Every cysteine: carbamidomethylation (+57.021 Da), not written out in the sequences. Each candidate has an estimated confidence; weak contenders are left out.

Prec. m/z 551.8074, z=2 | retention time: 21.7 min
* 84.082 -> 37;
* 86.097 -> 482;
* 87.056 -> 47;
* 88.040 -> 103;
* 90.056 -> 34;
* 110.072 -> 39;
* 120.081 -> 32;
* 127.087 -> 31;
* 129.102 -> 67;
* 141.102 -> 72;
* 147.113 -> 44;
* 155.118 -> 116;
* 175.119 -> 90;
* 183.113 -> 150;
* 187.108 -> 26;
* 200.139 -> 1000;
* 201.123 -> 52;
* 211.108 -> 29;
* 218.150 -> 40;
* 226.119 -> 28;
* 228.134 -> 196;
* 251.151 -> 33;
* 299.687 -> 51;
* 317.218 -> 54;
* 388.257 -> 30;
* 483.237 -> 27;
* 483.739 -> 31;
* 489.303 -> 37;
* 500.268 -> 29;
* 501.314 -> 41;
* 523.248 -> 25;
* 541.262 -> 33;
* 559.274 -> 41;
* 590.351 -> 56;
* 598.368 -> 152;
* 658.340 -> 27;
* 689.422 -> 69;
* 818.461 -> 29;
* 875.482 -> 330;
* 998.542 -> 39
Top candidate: NIGEVTTAVAK - confident
Modifications: none | Elemental formula: C47H83N13O17 | Monoisotopic mass: 1101.6030 Da | Precursor mass error: -2.5 ppm | Share of listed intensity explained: 68% | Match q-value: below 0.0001 | Protein match: histidine kinase (MXAN_6735, Q1CXM1) | Position in protein: 471-481 | Residues the ladder does not order: N1-I2
Marked peaks: {"84.082": "K-17 immonium", "86.097": "L/I immonium", "87.056": "a1", "129.102": "y1-18", "147.113": "y1", "200.139": "a2", "201.123": "y2-17", "211.108": "b2-17", "218.150": "y2", "228.134": "b2", "317.218": "y3", "388.257": "y4", "489.303": "y5", "590.351": "y6", "689.422": "y7", "818.461": "y8", "875.482": "y9"}

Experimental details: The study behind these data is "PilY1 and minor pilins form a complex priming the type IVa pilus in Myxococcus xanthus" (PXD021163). This one is from Myxococcus xanthus DK 1622. Sample details: strain: DK1622 derivative. Protein cleavage by trypsin. Note that the instrument was Q Exactive.